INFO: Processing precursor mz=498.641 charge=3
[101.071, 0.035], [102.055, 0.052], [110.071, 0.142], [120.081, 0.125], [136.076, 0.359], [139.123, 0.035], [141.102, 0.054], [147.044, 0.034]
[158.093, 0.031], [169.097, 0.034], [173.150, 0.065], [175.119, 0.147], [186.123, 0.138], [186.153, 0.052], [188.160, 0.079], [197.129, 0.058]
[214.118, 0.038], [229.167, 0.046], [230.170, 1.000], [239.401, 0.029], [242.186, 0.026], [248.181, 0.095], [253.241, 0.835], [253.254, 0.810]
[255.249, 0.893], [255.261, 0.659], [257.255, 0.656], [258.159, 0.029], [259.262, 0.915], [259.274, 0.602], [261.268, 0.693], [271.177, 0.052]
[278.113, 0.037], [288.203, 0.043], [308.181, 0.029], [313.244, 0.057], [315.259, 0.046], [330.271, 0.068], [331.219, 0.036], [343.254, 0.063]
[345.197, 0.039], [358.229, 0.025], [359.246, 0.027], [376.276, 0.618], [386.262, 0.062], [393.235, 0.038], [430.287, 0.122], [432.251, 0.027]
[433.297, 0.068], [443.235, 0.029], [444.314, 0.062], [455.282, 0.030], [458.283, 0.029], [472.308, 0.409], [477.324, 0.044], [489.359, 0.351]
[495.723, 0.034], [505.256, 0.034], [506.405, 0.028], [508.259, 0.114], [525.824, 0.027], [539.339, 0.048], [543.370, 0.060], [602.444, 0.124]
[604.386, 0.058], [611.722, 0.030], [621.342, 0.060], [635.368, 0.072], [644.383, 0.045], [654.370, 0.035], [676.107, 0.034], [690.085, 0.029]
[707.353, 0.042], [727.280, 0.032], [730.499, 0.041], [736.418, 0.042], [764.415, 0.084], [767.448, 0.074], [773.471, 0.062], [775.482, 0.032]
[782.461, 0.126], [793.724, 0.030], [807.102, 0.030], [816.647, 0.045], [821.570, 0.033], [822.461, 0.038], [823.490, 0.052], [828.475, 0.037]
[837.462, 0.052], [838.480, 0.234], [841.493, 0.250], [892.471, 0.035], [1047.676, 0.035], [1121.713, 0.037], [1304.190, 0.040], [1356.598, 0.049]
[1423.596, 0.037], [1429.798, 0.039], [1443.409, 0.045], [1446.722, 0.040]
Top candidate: NK(tmt)YEQIIK(tmt) (very high)
Modified residues: a TMT 6/10/11-plex tag on K2 and a TMT 6/10/11-plex tag on K8
Share of listed intensity explained: 24%
Bond coverage: 6 of 7
Species: Mytilus galloprovincialis
Precursor neutral mass: 1492.901 Da
Order taken from the database: N1-K2
Assignments:
* 101.071 = Q immonium
* 102.055 = E immonium
* 136.076 = Y immonium
* 230.170 = intact tag
* 359.246 = y1-NH3
* 376.276 = y1
* 444.314 = a2
* 455.282 = b2-NH3
* 472.308 = b2
* 489.359 = y2
* 602.444 = y3
* 635.368 = b3
* 730.499 = y4
* 736.418 = a4
* 764.415 = b4
* 892.471 = b5

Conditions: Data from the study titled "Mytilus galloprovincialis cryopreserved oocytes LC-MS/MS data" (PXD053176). The sample was taken from Mytilus galloprovincialis. Recorded for this sample: material: oocytes; multiplexed conditions: seawater control, DMSO 1.5 M, ethylene glycol 1.5 M, each cryoprotectant with flash freezing or monitored slow freezing; fraction: 4. Protein digestion was performed with trypsin. MS instrument: LTQ Orbitrap Elite.